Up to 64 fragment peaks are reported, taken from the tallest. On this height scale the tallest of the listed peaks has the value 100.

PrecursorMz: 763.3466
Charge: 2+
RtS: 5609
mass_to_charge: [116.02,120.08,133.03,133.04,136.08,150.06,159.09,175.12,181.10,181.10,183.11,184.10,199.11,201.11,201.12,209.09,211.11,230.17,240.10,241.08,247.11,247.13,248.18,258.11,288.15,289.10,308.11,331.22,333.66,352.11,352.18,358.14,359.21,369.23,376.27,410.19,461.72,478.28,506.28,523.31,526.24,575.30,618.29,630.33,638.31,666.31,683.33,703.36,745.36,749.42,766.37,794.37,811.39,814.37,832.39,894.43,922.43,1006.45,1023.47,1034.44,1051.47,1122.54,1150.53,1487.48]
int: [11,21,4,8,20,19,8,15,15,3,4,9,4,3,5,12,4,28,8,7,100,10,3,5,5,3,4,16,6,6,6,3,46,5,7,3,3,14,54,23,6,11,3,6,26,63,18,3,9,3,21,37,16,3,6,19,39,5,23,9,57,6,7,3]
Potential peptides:
1. [TMT6plex]-EFC[Carbamidomethyl]QQEVEPM 99%
Modified residues: a TMT 6/10/11-plex tag on the N-terminus and carbamidomethylation on C3
Chemical formula: C62[13C]4H101N14[15N]O22S2
Monoisotopic mass: 1524.6792 Da
Error: -0.3 ppm
Matched intensity: 68%
Protein's organism: Homo sapiens
Fragment matches: 150.06: y1, 247.11: y2, 359.21: b1, 506.28: b2, 666.31: b3, 794.37: b4, 922.43: b5, 1051.47: b6, 1150.53: b7, 358.14: y3-H2O, 1034.44: b6-NH3, 331.22: a1, 478.28: a2, 638.31: a3, 766.37: a4, 894.43: a5, 1023.47: a6, 1122.54: a7, 240.10: internal QE-H2O, 258.11: internal QE, 289.10: internal C[Carbamidomethyl]Q, 308.11: internal FC[Carbamidomethyl], 120.08: imm. F, 133.04: imm. C(cam), 230.17: cleaved tag

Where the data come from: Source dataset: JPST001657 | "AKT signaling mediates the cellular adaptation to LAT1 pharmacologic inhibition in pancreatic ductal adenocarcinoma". The material is from Homo sapiens. Experimental condition: strain: MIA PaCa-2; material: cells. Proteins were cut into peptides with trypsin. The instrument was Q Exactive.